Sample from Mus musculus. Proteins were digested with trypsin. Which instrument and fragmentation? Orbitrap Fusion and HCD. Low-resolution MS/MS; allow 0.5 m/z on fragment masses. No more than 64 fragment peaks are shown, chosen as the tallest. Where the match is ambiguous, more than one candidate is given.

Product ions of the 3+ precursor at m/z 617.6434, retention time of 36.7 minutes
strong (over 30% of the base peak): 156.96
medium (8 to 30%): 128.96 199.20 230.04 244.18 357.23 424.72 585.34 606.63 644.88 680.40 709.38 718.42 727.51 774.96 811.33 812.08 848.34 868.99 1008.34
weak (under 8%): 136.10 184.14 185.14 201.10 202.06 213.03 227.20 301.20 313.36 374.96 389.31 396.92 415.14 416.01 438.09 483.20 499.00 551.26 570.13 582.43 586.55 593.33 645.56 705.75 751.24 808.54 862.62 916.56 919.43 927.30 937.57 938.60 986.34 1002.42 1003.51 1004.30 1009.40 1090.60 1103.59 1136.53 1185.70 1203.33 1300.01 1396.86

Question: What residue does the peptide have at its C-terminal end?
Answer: That is lysine (K).

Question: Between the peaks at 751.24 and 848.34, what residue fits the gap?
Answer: Peak-to-peak difference 97.10; matches proline (P), residue mass 97.05.

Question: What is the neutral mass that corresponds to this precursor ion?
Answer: The calculation (m/z − 1.00728) × 3 returns 1849.908 Da.

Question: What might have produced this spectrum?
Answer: NDGEIRFGNPAELHGPK
Confidence in the match: almost certain, 99%

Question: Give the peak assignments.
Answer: 811.33 = y15++, 868.99 = y16++, 718.42 = y13++, 424.72 = y8++, 680.40 = y6+, 848.34 = y8+, 230.04 = b2+, 709.38 = y13-H2O++, 244.18 = y2+, 551.26 = y5+, 438.09 = y4+, 227.20 = y2-NH3+, 301.20 = y3+, 202.06 = a2+, 751.24 = y7+, 213.03 = b2-NH3+, 1002.42 = y10-NH3+

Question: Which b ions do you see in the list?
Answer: b2.